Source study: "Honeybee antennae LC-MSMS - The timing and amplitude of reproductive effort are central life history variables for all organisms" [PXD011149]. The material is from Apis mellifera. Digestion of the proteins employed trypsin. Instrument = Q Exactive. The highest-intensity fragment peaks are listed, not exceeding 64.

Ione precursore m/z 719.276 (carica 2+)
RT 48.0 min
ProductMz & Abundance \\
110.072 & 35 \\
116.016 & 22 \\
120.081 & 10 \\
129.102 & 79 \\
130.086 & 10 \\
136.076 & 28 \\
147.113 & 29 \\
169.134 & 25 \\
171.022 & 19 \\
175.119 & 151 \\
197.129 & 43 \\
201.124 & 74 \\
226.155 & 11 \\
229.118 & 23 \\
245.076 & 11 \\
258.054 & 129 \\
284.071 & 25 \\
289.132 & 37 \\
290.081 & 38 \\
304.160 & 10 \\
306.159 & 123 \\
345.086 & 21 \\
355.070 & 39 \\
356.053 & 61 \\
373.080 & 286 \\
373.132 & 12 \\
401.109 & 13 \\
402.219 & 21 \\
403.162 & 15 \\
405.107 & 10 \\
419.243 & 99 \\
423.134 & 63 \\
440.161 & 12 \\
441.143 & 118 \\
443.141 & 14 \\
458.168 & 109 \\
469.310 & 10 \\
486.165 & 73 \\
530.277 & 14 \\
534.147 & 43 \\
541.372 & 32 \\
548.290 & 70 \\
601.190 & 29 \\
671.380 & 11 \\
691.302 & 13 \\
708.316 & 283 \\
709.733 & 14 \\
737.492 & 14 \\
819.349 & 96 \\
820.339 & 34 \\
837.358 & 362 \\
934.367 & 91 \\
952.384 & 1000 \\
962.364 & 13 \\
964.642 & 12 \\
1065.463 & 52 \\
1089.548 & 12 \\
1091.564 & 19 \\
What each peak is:
y(1) +R	175.12
y(2) +M	306.16
y(3) +I	419.24
y(4) +E	548.29
y(5) +C(+57.02)	708.32
y(6) +E	837.36
y(7) +D	952.38
y(8) +I	1065.46
b(2) +C(+57.02)N(-17.03)	258.05
b(3) +D	373.08
b(4) +I	486.17
b(5) +D	601.19
y(2)-NH3	289.13
y(3)-NH3	402.22
y(4)-H2O	530.28
y(6)-H2O	819.35
y(6)-NH3	820.34
y(7)-H2O	934.37
b(3)-H2O	355.07
b(3)-NH3	356.05
a(3)	345.09
a(4)	458.17
internal DI-CO	201.12
internal DI	229.12
internal DE	245.08
internal EC(+57.02)	290.08
internal C(+57.02)EI	403.16
internal DEC(+57.02)	405.11
internal DEC(+57.02)E	534.15
Putative peptide: C(+57.02)N(-17.03)DIDEC(+57.02)EIMR
Posterior probability: 75%
Neutral mass: 1436.537 Da